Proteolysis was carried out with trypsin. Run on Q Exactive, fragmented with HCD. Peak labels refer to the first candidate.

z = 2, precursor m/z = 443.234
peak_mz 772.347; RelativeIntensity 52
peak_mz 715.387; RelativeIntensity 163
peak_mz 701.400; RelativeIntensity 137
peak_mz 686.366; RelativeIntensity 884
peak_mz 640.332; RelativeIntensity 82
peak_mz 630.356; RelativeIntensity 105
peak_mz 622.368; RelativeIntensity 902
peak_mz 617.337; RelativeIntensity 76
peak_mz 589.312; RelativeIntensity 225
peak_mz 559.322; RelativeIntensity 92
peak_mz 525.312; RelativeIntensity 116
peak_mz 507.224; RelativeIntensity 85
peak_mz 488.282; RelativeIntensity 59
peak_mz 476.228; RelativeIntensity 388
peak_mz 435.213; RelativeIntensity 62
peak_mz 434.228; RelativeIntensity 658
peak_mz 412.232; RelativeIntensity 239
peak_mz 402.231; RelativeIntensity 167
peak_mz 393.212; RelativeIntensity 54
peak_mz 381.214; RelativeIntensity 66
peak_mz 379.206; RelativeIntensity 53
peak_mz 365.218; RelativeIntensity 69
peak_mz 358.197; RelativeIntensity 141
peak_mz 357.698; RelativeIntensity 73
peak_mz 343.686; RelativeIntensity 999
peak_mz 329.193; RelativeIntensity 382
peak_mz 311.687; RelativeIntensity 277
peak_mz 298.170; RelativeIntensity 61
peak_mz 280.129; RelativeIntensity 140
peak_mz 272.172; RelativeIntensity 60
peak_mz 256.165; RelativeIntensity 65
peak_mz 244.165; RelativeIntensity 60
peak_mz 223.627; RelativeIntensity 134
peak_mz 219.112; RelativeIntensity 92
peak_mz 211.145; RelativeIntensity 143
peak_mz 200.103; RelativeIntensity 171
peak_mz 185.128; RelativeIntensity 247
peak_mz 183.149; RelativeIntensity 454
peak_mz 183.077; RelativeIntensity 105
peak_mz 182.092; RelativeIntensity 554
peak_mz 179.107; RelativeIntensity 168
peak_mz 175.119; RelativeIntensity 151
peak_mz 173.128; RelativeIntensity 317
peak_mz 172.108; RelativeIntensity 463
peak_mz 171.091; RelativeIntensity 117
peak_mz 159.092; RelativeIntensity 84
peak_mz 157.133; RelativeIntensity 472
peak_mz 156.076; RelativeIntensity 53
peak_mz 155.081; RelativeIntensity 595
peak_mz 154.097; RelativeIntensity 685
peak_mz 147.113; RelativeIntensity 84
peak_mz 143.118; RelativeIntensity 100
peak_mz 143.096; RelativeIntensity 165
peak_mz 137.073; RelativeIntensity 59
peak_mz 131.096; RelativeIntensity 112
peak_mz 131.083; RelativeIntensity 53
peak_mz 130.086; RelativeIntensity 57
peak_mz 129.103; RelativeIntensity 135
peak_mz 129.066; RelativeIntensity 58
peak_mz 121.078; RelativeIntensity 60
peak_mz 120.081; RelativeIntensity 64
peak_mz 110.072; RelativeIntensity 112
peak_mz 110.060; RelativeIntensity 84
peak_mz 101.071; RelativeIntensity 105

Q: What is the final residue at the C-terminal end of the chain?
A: Arginine, i.e. R.

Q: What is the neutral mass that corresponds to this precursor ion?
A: The calculation (m/z − 1.00728) × 2 returns 884.453 Da.

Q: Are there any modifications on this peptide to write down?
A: Yes, it carries oxidation on M5.

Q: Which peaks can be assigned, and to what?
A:
| m/z | ion |
|---|---|
| 101.071 | a1 |
| 155.081 | int. GP |
| 172.108 | a2 |
| 175.119 | y1 |
| 182.092 | b2-H2O |
| 183.077 | b2-NH3 |
| 183.149 | int. PI-CO |
| 200.103 | b2 |
| 211.145 | int. PI |
| 272.172 | y2 |
| 280.129 | b3-NH3 |
| 311.687 | y6-CH4SO++ |
| 329.193 | y3 |
| 343.686 | y6++ |
| 379.206 | y7++ |
| 393.212 | b4-NH3 |
| 412.232 | y4-CH4SO |
| 434.228 | p-H2O++ |
| 476.228 | y4 |
| 525.312 | y5-CH4SO |
| 589.312 | y5 |
| 622.368 | y6-CH4SO |
| 686.366 | y6 |

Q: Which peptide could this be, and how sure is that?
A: QAPIM(+15.99)GPR
Confidence: confident

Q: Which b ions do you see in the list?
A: b2.

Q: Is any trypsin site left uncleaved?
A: Count: 0.